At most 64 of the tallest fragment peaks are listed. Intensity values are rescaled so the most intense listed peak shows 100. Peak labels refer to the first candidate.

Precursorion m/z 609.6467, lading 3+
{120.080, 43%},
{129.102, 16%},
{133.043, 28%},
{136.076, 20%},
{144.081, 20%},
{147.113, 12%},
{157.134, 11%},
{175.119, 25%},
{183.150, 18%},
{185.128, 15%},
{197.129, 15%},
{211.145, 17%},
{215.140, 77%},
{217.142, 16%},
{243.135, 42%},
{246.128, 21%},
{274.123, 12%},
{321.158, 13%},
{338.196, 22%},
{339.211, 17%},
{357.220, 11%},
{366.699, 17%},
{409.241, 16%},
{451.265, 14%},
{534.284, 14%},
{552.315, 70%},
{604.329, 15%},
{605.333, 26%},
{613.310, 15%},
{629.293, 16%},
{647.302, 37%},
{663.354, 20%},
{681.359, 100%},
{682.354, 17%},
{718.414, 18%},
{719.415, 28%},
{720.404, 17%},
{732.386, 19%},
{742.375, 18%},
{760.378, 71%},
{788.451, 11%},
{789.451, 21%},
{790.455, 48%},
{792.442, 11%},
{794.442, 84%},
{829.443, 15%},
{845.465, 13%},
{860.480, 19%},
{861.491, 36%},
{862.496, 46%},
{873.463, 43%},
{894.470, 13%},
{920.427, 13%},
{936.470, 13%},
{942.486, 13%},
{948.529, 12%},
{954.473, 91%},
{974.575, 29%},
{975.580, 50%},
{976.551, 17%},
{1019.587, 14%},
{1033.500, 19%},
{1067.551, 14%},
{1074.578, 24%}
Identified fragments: 120.08: imm. F, 133.04: imm. C(cam), 136.08: imm. Y, 175.12: y1, 197.13: int. TI-H2O, 215.14: int. TI, 243.14: int. LE, 246.13: int. LC(+57.02)-CO, 274.12: int. LC(+57.02), 321.16: y2-NH3, 451.27: y3, 534.28: y8^2+, 552.32: y4, 647.30: b6, 663.35: y5-H2O, 681.36: y5, 732.39: a7, 742.38: b7-H2O, 760.38: b7, 794.44: y6, 845.47: a8, 873.46: b8, 936.47: y7-H2O, 954.47: y7, 1033.50: b9, 1067.55: y8
First choice: FGHGTFLLC(+57.02)LETIYR (confidence 0.99)
Modifications: carbamidomethylation on C9; Molecular formula: C85H127N21O22S; Intensity explained: 55%; Cleavages seen: 8 of 14; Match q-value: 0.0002; Source protein: Haloacid dehalogenase-like hydrolase domain-containing 5 (Hdhd5, Q91WM2); Position in protein: 249-263; Measured neutral mass: 1825.918 Da; Stretches of unproven order: F1-F6, I13-Y14

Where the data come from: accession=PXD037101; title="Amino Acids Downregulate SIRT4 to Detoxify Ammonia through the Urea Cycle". The sample is from Mus musculus. Recorded for this sample: material: liver; extract: carbamyl-lysine peptide immunoenrichment. The peptides come from proteins digested with trypsin. Peptides were fragmented with HCD and the spectra were recorded on Orbitrap Fusion Lumos.